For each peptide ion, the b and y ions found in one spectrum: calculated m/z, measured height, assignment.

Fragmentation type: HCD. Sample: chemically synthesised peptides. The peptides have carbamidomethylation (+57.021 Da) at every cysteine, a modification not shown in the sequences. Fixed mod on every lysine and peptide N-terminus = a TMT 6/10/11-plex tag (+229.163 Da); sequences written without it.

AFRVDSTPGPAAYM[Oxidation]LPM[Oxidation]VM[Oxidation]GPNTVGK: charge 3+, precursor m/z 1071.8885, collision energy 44
301.207  210 "b1"
302.692  30 "b3(2+)"
376.276  290 "y1"
409.740  300 "b5(2+)"
433.297  999 "y2"
448.276  130 "b2"
453.256  40 "b6(2+)"
503.780  110 "b7(2+)"
532.366  410 "y3"
552.306  20 "b8(2+)"
580.817  290 "b9(2+)"
604.377  130 "b3"
629.343  270 "b10(2+)"
633.413  220 "y4"
664.862  719 "b11(2+)"
700.380  460 "b12(2+)"
703.445  70 "b4"
747.456  80 "y5"
781.912  140 "b13(2+)"
818.472  569 "b5"
844.509  220 "y6"
855.430  20 "b14(2+)"
901.530  320 "y7"
905.504  90 "b6"
1006.552  150 "b7"
1048.566  20 "y8"
1160.626  220 "b9"
1257.679  30 "b10"
1328.716  110 "b11"
1399.753  80 "b12"
1562.816  30 "b13"

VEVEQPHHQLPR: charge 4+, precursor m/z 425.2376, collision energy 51
175.119  400 "y1"
272.172  310 "y2"
325.690  50 "y5(2+)"
329.239  809 "b1"
385.256  120 "y3"
394.220  10 "y6(2+)"
458.281  999 "b2"
513.314  220 "y4"
557.350  120 "b3"
650.373  250 "y5"
686.392  40 "b4"
787.432  50 "y6"
884.485  20 "y7"

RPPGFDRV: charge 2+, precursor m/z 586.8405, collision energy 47
274.187  879 "y2"
319.203  60 "b4(2+)"
386.271  999 "b1"
450.250  649 "b6(2+)"
528.301  549 "b7(2+)"
637.398  80 "b4"
690.357  240 "y6"
787.410  899 "y7"
899.494  490 "b6"

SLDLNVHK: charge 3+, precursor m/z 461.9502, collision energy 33
257.171  749 "y2(2+)"
306.705  150 "y3(2+)"
317.202  20 "b1"
363.727  60 "y4(2+)"
376.276  999 "y1"
420.269  130 "y5(2+)"
430.286  70 "b2"
504.787  40 "b7(2+)"
513.335  789 "y2"
545.313  709 "b3"
612.403  80 "y3"
658.397  340 "b4"
726.446  40 "y4"
772.440  649 "b5"
871.509  170 "b6"

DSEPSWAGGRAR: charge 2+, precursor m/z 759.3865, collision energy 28
175.119  300 "y1"
246.156  130 "y2"
345.197  549 "b1"
402.257  40 "y3"
432.229  230 "b2"
459.279  30 "y4"
479.254  390 "y9(2+)"
516.300  50 "y5"
543.776  20 "y10(2+)"
561.272  839 "b3"
587.292  999 "y11(2+)"
636.812  210 "b10(2+)"
658.325  130 "b4"
672.331  240 "b11(2+)"
745.357  160 "b5"
773.417  50 "y7"
860.449  40 "y8"
931.436  130 "b6"
957.501  579 "y9"
1002.473  120 "b7"
1059.495  60 "b8"
1086.544  40 "y10"
1116.516  50 "b9"
1173.576  320 "y11"
1272.617  80 "b10"

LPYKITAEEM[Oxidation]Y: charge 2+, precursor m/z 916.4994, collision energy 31
182.081  40 "y1"
329.117  70 "y2"
343.254  839 "b1"
440.307  20 "b2"
458.159  20 "y3"
537.360  210 "b5(2+)"
587.884  290 "b6(2+)"
603.370  60 "b3"
623.402  210 "b7(2+)"
687.924  579 "b8(2+)"
745.376  40 "y10(2+)"
752.445  999 "b9(2+)"
825.962  220 "b10(2+)"
960.628  120 "b4"
1073.712  80 "b5"
1174.760  70 "b6"
1229.629  20 "y8"
1245.797  50 "b7"
1374.840  80 "b8"
1489.745  380 "y10"
1503.882  70 "b9"

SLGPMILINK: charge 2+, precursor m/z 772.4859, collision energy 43
317.202  999 "b1"
376.276  380 "y1"
430.286  450 "b2"
487.308  490 "b3"
490.319  509 "y2"
584.361  90 "b4"
603.403  300 "y3"
715.401  569 "b5"
828.485  380 "b6"
941.569  250 "b7"
960.611  20 "y6"
1054.653  50 "b8"
1057.664  50 "y7"
1114.686  70 "y8"
1168.696  20 "b9"
1227.770  20 "y9"

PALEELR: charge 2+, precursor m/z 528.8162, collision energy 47
175.119  999 "y1"
288.203  819 "y2"
327.223  60 "b1"
398.260  480 "b2"
417.246  130 "y3"
511.344  310 "b3"
546.288  30 "y4"
640.387  290 "b4"
659.372  30 "y5"
730.409  40 "y6"
769.429  110 "b5"

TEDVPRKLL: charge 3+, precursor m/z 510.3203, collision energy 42
132.102  20 "y1"
245.186  20 "y2"
331.218  90 "b1"
379.776  10 "y4(2+)"
428.303  110 "y5(2+)"
460.260  180 "b2"
464.258  50 "b6(2+)"
477.837  649 "y6(2+)"
535.350  50 "y7(2+)"
575.287  999 "b3"
599.871  40 "y8(2+)"
602.444  100 "y3"
674.356  110 "b4"
855.598  10 "y5"
927.510  20 "b6"

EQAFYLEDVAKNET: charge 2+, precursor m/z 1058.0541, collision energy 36
359.213  939 "b1"
487.271  989 "b2"
558.308  999 "b3"
705.377  989 "b4"
720.409  400 "y4"
791.446  529 "y5"
868.440  969 "b5"
876.982  330 "b11(2+)"
890.514  569 "y6"
934.004  230 "b12(2+)"
981.524  320 "b6"
998.525  190 "b13(2+)"
1005.541  310 "y7"
1110.567  280 "b7"
1134.584  160 "y8"
1225.594  709 "b8"
1247.668  250 "y9"
1324.662  200 "b9"
1395.699  230 "b10"
1410.731  190 "y10"